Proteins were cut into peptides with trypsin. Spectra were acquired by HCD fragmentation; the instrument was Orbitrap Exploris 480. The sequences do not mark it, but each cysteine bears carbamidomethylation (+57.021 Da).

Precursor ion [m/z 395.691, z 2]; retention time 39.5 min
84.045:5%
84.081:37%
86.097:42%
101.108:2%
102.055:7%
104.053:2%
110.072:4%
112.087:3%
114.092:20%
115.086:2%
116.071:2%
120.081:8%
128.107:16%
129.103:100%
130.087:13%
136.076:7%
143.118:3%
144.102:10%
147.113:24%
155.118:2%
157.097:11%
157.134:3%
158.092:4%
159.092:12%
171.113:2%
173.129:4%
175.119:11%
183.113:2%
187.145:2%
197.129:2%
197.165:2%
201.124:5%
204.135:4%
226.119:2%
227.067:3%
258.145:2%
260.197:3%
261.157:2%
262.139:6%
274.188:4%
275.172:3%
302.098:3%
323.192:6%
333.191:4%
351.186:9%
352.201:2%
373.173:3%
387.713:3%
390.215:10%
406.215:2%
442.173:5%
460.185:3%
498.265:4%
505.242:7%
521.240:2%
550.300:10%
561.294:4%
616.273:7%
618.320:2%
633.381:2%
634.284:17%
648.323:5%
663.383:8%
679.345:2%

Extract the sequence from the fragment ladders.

The uncharged mass of the precursor at m/z 395.691 (2+) is 789.367 Da.

y series, C-terminal end first, starting from the mass of water plus a proton (19.018):
y1 147.113: +128.095 = K
y2 333.191: +186.078 = W
y3 390.215: +57.024 = G
y4 505.242: +115.027 = D
y5 634.284: +129.042 = E
Mass difference, last y ion to MH+: 156.09 = a gap that fits R, or G + V (order open)

What the steps support is <gap 156.09>EDGWK; they leave the rest open.

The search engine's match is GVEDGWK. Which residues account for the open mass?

156.09 Da is GV, whose residues add up to 156.090.
Peptide mass: 789.366 Da (calculated).

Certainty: 95%
Marked peaks: 84.045 Imm-E-18; 84.081 Imm-K-17; 101.108 Imm-K; 102.055 Imm-E; 129.103 a(2); 130.087 y(1)-17; 147.113 y(1); 157.097 b(2); 159.092 Imm-W; 258.145 a(3); 302.098 internal EDG; 333.191 y(2); 390.215 y(3); 505.242 y(4); 616.273 y(5)-18; 634.284 y(5)